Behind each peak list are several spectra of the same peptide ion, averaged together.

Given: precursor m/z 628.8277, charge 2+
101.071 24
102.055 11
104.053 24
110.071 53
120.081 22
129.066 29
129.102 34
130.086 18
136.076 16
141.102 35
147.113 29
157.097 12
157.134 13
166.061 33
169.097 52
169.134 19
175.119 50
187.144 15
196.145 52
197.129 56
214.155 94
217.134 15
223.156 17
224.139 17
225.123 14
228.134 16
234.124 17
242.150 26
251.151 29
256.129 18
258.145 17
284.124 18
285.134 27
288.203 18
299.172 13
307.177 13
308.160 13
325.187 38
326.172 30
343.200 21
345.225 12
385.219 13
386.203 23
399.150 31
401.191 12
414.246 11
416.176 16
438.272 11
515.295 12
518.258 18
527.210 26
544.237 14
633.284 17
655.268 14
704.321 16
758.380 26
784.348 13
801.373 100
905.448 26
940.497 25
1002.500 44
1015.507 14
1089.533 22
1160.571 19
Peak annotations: {"y1 +K": 147.113, "y4 +DQQ": 518.258, "y5 +D": 633.284, "y6 +A": 704.321, "y7 +P": 801.373, "y7 2+": 401.191, "y9 +TL": 1015.507, "b2 +QI": 242.150, "b3 +T": 343.200, "y1-H2O": 129.102, "y1-NH3": 130.086, "y2-NH3": 258.145, "y3-H2O": 385.219, "y3-NH3": 386.203, "y7-NH3": 784.348, "b2-H2O": 224.139, "b2-NH3": 225.123, "b3-H2O": 325.187, "b3-NH3": 326.172, "b4-H2O": 438.272, "a1": 101.071, "a2": 214.155, "internal PAD": 284.124, "internal PADD": 399.150, "internal PADDQ": 527.210, "internal PADDQQ": 655.268}
Peptide: QITLPADDQQK, 0.99
Chemical formula: C53H89N15O20
Explained intensity: 43%
Bonds covered: 7 of 10
Protein match: Inner membrane lipoprotein DcrB (dcrB, P0AEE1)
Position in protein: 160-170
Order taken from the database: Q1-I2, D8-Q10

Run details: This one is from Escherichia coli. Fragmentation mode: HCD.